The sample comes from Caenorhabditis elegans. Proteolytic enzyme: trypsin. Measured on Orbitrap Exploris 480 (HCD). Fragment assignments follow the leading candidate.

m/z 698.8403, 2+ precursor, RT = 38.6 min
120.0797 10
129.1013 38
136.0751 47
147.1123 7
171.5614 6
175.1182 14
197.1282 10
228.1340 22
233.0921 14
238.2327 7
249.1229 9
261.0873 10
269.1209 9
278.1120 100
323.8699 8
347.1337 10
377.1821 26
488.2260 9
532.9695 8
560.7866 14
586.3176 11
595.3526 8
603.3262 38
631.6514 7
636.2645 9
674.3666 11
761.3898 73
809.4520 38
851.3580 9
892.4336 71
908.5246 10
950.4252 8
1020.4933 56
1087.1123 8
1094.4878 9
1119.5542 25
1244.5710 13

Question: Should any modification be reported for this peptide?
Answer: No modifications to list.

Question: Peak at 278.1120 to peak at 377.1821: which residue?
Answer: Delta = 99.0701; match: valine (V) (residue mass 99.0684).

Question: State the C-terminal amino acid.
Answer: It is arginine (R).

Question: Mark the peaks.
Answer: y1 +R (175.1182); y5 (603.3262); y6 +A (674.3666); y7 +S (761.3898); y8 +M (892.4336); y9 +Q (1020.4933); y10 +V (1119.5542); b2 +YN (278.1120); b3 +V (377.1821); b2-NH3 (261.0873); internal VQ (228.1340); immonium Y (136.0751)

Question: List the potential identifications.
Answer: YNVQMSAPIMSR, confident